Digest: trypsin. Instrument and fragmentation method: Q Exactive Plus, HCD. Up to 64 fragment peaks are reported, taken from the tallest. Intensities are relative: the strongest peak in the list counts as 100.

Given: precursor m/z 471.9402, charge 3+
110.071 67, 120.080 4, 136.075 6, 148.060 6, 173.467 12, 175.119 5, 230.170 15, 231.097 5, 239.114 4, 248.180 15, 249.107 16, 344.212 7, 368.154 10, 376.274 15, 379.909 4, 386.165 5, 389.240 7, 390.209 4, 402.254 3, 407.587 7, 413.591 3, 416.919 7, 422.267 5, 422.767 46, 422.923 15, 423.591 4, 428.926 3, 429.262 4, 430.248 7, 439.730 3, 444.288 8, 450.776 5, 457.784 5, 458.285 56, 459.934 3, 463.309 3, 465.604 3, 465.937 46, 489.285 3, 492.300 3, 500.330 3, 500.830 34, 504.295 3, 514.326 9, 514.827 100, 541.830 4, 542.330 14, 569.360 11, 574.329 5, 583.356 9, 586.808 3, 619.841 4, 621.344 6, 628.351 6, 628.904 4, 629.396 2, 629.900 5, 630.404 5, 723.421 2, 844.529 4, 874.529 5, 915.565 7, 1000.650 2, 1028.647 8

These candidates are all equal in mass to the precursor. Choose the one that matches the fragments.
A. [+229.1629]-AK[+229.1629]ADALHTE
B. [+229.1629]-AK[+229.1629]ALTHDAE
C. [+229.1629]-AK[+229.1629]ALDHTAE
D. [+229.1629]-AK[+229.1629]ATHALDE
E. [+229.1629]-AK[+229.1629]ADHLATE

A = [+229.1629]-AK[+229.1629]ADALHTE.

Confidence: 0.99
Peaks accounted for: 110.071 H immonium; 148.060 y1; 230.170 tag ion; 231.097 y2-H2O; 239.114 int HT; 249.107 y2; 368.154 y3-H2O; 386.165 y3; 422.767 b4++; 458.285 b5++; 465.937 precursor-H2O+++; 514.827 b6++; 583.356 b7++; 844.529 b4; 915.565 b5; 1000.650 a6; 1028.647 b6